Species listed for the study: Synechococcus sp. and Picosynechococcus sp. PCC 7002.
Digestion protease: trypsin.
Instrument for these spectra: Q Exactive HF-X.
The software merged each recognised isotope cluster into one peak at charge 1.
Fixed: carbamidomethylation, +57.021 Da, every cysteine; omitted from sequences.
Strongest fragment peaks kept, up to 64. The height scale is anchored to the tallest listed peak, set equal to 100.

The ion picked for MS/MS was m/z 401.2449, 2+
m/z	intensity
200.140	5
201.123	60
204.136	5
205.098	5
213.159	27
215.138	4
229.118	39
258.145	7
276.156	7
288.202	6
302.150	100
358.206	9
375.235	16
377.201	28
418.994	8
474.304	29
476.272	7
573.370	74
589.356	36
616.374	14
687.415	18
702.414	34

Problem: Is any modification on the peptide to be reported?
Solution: The answer is no.

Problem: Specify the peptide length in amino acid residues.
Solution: Length: 7 residues.

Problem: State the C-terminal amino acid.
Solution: The residue is arginine (R).

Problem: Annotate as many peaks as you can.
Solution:
- 288.20: y2
- 375.24: y3
- 474.30: y4
- 573.37: y5
- 702.41: y6
- 229.12: b2
- 358.21: y3-NH3
- 201.12: a2

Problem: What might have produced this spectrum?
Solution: VEVVSLR
Estimated confidence: very high

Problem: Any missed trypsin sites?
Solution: It has none.

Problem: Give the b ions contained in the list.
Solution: b2.